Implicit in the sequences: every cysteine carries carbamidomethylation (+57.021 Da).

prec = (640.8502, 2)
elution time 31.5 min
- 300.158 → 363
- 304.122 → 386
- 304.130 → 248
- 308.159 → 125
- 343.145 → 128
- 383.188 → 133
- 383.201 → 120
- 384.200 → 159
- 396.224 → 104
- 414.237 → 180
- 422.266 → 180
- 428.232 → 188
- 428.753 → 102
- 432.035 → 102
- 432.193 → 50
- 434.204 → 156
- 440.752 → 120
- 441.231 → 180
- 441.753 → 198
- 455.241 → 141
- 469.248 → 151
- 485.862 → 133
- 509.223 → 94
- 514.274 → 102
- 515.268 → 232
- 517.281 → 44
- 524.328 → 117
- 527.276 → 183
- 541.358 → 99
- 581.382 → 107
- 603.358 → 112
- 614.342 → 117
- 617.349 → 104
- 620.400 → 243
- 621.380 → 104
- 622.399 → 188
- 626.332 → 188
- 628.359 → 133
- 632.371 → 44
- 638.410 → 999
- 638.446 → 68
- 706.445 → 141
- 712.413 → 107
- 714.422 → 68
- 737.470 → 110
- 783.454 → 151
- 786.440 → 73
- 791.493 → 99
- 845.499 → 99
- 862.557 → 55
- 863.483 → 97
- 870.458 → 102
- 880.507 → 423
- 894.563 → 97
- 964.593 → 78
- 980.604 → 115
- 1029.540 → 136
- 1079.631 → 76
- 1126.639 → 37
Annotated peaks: 514.274: y5 | 712.413: y7 | 783.454: y8 | 880.507: y9 | 440.752: y9 2+ | 300.158: b3 | 863.483: y9-NH3 | 383.188: b4-H2O
Candidate sequences:
- DALTPAVVGNAPR: 90%
Chemical formula: C55H93N17O18 | Monoisotopic mass: 1279.6884 Da | Precursor mass error: -2.0 ppm | Bonds covered: 5 of 12 | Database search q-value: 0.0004 | Source protein: TonB-dependent receptor SucA (CCNA_01194, A0A0H3C7C3) | Protein positions: 697-709 | Precursor neutral mass: 1279.686 Da

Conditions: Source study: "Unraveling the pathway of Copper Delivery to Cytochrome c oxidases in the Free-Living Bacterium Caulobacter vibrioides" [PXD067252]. This one is from Caulobacter vibrioides NA1000. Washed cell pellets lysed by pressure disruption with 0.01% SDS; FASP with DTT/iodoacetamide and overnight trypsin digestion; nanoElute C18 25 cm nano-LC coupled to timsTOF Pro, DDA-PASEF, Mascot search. Conditions of this sample: strain: NA1000; material: whole cells. The digest was prepared with trypsin. The spectra were recorded on timsTOF Pro.